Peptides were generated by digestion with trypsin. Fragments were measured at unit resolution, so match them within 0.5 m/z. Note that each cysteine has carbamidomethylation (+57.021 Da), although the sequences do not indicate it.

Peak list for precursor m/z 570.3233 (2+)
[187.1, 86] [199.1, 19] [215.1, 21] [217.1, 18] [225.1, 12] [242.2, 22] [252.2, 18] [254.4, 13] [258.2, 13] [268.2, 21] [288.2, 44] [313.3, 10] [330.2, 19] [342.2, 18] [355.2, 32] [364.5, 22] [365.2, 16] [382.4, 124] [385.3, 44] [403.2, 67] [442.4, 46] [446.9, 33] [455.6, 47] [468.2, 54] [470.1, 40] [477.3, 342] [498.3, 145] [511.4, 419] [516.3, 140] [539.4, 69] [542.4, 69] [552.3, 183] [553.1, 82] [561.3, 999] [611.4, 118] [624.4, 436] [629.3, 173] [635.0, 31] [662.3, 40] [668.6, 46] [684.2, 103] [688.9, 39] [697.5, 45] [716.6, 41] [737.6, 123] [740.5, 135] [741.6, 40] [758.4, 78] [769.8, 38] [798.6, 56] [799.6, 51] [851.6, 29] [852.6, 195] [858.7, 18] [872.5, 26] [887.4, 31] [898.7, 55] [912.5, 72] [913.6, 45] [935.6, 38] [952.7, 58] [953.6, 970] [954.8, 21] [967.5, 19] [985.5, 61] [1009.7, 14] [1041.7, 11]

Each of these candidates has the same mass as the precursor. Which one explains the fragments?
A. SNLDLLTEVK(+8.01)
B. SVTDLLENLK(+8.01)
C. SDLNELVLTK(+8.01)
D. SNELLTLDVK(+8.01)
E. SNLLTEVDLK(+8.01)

SVTDLLENLK(+8.01), candidate B.

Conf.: 99%
Peak labels:
b(2) 187.1
y(2) 268.2
b(3) 288.2
y(3) 382.4
b(4)-H2O 385.3
b(4) 403.2
y(8)++ 477.3
b(5)-H2O 498.3
y(4) 511.4
b(5) 516.3
precursor-H2O++ 561.3
b(6)-H2O 611.4
y(5) 624.4
b(6) 629.3
y(6) 737.6
b(7)-H2O 740.5
b(7)-H2O isotope 741.6
b(7) 758.4
y(7) 852.6
b(8) 872.5
y(8)-H2O 935.6
y(8) 953.6
y(8) isotope 954.8
b(9)-H2O 967.5
b(9) 985.5